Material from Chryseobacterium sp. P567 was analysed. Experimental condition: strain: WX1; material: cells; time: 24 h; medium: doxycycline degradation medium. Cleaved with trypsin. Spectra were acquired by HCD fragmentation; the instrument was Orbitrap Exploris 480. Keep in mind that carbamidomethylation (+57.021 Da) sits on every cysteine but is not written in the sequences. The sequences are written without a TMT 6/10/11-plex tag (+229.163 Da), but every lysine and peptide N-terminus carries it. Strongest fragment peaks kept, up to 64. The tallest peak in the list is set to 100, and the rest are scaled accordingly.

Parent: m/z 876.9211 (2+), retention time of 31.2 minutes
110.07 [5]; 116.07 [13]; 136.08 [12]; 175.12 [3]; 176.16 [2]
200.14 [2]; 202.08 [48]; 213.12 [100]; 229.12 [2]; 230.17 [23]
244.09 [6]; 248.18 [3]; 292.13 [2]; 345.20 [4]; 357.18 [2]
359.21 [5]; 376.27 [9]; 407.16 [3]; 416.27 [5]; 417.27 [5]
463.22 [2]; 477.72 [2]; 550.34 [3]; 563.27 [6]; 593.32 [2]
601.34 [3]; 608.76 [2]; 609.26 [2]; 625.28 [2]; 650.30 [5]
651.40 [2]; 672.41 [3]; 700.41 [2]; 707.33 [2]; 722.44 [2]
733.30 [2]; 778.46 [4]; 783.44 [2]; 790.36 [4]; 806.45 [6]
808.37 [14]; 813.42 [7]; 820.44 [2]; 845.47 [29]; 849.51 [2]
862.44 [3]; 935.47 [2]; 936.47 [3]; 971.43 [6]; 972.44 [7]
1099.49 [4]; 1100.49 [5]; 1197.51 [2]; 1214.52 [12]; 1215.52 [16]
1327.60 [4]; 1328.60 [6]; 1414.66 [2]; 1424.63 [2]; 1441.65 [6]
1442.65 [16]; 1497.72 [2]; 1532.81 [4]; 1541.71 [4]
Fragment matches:
116.07	y1
213.12	y2
345.20	b1
563.27	b3
650.30	b4
707.33	b5
808.37	b6
971.43	b7
1099.49	b8
1214.52	b9
1327.60	b10
1441.65	b11
790.36	b6-18
1424.63	b11-17
229.12	internal DL
244.09	internal QD
292.13	internal YQ
357.18	internal QDL
407.16	internal YQD
136.08	imm Y
230.17	whole tag
1100.49	b8 isotope
1215.52	b9 isotope
1328.60	b10 isotope
Peptide candidates:
1. DSMSGTYQDLNVPP - confident
Modified residues: only the fixed ones
Precursor mass error: +2.1 ppm
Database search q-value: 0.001
Observed mass: 1751.828 Da
Order not fixed by the main ion series: S2-M3